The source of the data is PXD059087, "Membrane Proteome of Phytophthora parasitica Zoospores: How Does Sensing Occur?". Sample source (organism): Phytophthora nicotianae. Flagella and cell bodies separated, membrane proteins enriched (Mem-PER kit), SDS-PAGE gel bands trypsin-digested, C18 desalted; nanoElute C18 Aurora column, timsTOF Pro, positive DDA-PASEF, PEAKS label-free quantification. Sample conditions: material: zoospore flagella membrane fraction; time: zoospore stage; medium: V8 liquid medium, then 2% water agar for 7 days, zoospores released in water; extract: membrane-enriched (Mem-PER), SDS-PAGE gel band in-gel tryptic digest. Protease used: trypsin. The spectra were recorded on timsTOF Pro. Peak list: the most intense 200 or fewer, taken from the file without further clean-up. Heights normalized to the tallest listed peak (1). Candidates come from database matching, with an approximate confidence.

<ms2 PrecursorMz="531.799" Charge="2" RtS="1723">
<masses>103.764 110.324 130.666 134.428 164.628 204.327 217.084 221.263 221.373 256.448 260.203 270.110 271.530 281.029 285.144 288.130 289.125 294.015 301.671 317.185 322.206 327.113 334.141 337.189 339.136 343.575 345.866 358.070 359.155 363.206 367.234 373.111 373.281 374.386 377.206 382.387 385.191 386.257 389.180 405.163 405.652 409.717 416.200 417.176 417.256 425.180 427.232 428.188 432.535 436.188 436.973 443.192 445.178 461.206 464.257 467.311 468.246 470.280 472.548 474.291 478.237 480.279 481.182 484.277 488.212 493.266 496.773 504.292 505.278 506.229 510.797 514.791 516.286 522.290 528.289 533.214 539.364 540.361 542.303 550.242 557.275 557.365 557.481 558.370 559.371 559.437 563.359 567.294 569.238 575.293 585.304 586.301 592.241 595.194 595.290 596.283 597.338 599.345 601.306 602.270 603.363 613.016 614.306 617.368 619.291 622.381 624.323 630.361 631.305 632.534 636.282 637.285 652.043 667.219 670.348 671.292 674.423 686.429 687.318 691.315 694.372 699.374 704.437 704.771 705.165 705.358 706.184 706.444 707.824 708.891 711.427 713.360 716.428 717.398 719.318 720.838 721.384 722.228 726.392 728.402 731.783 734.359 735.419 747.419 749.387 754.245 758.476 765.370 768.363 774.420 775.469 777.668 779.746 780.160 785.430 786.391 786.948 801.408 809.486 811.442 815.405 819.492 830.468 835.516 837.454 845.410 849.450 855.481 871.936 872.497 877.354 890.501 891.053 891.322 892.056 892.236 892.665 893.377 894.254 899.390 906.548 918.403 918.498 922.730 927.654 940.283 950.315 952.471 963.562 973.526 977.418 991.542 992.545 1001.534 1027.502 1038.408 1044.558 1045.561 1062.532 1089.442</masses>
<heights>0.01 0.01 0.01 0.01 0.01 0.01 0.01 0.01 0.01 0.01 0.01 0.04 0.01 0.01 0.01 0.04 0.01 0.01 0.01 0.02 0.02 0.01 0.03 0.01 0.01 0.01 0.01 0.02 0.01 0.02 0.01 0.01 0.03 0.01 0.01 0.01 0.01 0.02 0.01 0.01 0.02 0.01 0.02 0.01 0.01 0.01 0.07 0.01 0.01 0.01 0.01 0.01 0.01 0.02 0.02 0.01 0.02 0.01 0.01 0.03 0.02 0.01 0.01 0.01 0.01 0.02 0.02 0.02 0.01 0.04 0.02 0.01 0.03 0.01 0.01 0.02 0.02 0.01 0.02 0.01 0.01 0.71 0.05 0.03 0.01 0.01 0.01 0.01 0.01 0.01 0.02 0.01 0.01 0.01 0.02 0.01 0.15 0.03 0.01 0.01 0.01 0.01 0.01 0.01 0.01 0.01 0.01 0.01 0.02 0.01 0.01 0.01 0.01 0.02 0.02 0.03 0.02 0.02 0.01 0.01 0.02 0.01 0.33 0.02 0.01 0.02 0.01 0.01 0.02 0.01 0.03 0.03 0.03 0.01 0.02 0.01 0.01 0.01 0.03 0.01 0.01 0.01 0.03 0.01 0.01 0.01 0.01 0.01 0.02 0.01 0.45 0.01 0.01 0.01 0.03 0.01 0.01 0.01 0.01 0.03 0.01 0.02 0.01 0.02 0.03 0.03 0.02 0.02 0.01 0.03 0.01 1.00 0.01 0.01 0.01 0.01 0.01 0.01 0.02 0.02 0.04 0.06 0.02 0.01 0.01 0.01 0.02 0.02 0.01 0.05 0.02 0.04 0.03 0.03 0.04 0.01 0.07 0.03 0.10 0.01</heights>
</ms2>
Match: ATDAFPSLIK
How sure: 0.99
Modified residues: none
Calculated monoisotopic mass: 1061.5757 Da
Share of listed intensity explained: 52%
Observed mass: 1061.583 Da
Peaks accounted for:
217.084  internal-TD
270.110  b3-H2O
334.141  internal-DAF
359.155  b4
373.281  y3
488.212  b5-H2O
506.229  b5
539.364  y5-H2O
557.365  y5
558.370  y5 isotope
559.371  y5 2nd isotope
686.429  y6-H2O
704.437  y6
775.469  y7
872.497  y8-H2O
890.501  y8
973.526  y9-H2O
991.542  y9
992.545  y9 isotope